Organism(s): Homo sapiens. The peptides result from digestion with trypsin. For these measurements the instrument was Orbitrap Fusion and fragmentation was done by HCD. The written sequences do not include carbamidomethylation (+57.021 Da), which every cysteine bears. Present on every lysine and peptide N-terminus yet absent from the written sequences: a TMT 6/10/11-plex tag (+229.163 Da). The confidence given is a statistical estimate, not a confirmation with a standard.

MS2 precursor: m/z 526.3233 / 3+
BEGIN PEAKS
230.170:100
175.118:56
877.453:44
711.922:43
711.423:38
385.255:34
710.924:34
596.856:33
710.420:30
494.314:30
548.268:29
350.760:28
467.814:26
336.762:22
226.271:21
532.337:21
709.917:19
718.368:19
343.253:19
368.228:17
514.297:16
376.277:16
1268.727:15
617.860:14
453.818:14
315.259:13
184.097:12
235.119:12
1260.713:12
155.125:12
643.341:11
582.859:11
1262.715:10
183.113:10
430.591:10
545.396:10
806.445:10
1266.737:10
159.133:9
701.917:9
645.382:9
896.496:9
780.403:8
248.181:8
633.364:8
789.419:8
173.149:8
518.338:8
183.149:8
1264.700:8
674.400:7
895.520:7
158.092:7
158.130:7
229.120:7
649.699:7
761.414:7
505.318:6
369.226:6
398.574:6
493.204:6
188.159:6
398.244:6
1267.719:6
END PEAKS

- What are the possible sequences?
  LKPHEEPLR - 99%

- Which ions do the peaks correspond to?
  230.170 tag ion; 175.118 y1; 877.453 y7; 385.255 y3; 596.856 b6²⁺; 350.760 b2²⁺; 467.814 b4²⁺; 532.337 b5²⁺; 343.253 b1; 368.228 y3-NH3; 514.297 y4; 617.860 y8²⁺; 315.259 a1; 643.341 y5; 701.917 b8²⁺; 645.382 b7²⁺; 780.403 y6; 158.092 y1-NH3; 493.204 internal PHEE